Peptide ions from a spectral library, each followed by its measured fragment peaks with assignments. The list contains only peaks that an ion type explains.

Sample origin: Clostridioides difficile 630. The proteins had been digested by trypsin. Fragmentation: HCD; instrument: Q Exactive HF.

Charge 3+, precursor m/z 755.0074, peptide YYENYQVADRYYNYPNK
1402.690 : 3 [y11]
1303.593 : 6 [y10]
1232.569 : 3 [y9]
1050.484 : 2 [y16^2]
968.942 : 4 [y15^2]
960.443 : 3 [y15-NH3^2]
904.416 : 2 [y14^2]
847.390 : 3 [y13^2]
765.871 : 6 [y12^2]
701.839 : 2 [y11^2]
652.306 : 6 [y10^2]
521.276 : 3 [y4]
407.156 : 3 [int YEN]
406.171 : 2 [int NYQ]
391.195 : 2 [int YQV]
358.210 : 22 [y3]
341.182 : 3 [y3-NH3]
327.133 : 6 [b2]
299.139 : 40 [a2]
292.128 : 2 [int YQ]
278.114 : 2 [int NY]
261.156 : 9 [y2]
244.094 : 2 [int EN]
212.103 : 6 [int PN]
147.113 : 12 [y1]
136.076 : 100 [immonium Y]
130.086 : 3 [y1-NH3]
129.102 : 15 [y1-H2O]
101.072 : 2 [immonium Q]
Match confidence: almost certain